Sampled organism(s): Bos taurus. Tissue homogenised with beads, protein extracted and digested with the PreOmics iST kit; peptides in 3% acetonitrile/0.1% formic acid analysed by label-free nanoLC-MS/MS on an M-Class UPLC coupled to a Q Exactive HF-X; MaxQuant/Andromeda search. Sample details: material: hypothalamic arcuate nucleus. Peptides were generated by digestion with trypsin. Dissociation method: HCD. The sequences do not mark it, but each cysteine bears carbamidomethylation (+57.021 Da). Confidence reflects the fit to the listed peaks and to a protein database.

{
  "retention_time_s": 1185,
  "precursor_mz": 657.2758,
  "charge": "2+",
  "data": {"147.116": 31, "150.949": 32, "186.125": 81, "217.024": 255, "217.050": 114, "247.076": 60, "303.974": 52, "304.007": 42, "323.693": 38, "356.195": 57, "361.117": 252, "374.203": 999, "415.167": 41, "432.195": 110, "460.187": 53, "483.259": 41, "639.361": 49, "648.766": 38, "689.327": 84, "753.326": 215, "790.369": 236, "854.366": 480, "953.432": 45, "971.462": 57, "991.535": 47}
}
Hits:
  MDNVTGGM[Oxidation]ETSR, highly likely
Modified residues: oxidation on M8
Molecular formula: C49H84N16O22S2
Mass error: -1.3 ppm
Cleavages seen: 4 of 11
Annotated peaks:
753.326 → y(7)
854.366 → y(8)
953.432 → y(9)
247.076 → b(2)
361.117 → b(3)
460.187 → b(4)
790.369 → y(8)-CH4SO
648.766 → precursor-NH3++